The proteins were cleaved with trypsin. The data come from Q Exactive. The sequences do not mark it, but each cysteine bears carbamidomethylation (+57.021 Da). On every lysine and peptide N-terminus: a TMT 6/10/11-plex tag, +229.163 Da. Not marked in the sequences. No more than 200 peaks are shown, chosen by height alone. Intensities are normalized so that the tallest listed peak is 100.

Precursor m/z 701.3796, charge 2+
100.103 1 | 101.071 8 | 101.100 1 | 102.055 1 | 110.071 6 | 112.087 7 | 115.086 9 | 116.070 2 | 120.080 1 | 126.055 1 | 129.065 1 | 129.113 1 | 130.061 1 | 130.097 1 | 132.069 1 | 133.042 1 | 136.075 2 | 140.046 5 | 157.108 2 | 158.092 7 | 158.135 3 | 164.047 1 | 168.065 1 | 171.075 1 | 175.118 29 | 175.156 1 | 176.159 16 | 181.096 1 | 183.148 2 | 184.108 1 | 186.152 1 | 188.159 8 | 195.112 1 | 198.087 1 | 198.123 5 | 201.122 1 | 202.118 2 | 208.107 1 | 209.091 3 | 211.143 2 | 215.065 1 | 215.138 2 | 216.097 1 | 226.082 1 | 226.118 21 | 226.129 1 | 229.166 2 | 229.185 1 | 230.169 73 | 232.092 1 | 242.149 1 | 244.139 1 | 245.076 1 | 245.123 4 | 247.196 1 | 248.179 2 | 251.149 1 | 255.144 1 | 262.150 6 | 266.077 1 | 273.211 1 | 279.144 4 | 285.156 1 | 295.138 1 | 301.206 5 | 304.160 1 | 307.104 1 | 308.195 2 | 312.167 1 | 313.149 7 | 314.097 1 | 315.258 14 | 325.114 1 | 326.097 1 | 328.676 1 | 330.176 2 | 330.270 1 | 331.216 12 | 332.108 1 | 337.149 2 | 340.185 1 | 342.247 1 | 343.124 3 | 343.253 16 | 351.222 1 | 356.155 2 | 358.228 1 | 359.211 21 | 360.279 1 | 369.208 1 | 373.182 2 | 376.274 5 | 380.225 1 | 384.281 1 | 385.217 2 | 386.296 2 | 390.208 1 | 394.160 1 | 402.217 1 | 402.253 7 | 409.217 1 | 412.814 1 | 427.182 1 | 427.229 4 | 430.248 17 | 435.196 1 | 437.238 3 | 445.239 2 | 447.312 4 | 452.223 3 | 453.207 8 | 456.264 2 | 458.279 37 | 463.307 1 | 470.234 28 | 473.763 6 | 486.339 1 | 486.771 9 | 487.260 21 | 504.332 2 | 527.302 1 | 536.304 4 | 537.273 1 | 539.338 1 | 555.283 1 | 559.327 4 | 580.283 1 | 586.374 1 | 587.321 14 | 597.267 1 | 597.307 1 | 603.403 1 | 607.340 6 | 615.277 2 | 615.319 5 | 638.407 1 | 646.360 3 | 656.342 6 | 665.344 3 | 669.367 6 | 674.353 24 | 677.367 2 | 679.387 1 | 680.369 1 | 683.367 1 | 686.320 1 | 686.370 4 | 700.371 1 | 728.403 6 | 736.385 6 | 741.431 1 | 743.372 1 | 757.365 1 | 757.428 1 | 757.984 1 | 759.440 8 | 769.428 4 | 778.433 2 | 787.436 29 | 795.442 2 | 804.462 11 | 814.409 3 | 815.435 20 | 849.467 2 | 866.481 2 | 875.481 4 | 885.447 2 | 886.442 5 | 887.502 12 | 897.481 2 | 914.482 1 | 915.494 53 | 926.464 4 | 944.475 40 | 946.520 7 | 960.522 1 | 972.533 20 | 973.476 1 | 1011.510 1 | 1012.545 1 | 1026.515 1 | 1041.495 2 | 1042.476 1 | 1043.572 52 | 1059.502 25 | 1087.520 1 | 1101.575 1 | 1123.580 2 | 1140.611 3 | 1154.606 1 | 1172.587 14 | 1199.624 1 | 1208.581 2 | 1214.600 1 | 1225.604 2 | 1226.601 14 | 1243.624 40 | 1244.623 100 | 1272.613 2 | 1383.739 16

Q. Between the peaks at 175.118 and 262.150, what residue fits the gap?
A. Gap of 87.032 observed, consistent with residue mass 87.032 for serine (S).

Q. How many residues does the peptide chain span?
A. Residue count: 10.

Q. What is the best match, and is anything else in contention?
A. LDESLQPQSR
Confidence: firm
Alternative assignments: none found

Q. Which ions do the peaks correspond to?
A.
- tag ion, 230.169
- b6, 915.494
- y8, 944.475
- b2, 458.279
- y1, 175.118
- b5, 787.436
- y4-NH3, 470.234
- y9, 1059.502
- b4, 674.353
- y4, 487.260
- y7, 815.435
- b1, 343.253
- b3, 587.321
- a1, 315.258
- a6, 887.502
- a5, 759.440
- imm. Q, 101.071
- y1-NH3, 158.092
- internal PQS, 313.149
- imm. R-NH3, 112.087
- y6, 728.403
- y2, 262.150
- b4-H2O, 656.342
- y5, 615.319
- y8-H2O, 926.464
- a3, 559.327
- b5-H2O, 769.428
- y2-NH3, 245.123
- b8, 1140.611
- a4, 646.360
- y3-NH3, 373.182
- b6-H2O, 897.481
- y1-H2O, 157.108
- b8-NH3, 1123.580
- y9-H2O, 1041.495
- y9-NH3, 1042.476
- internal PQS-H2O, 295.138
- y5-H2O, 597.307
- y3, 390.208
- imm. R, 129.113
- internal DES, 332.108
- b7, 1012.545
- internal DES-H2O, 314.097
- imm. E, 102.055
- y2-H2O, 244.139

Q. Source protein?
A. Solute carrier family 12 member 9 (NEMVEDRAFT_v1g246035, A7SLI2), residues 524 to 533.

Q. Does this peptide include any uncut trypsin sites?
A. No missed cleavages.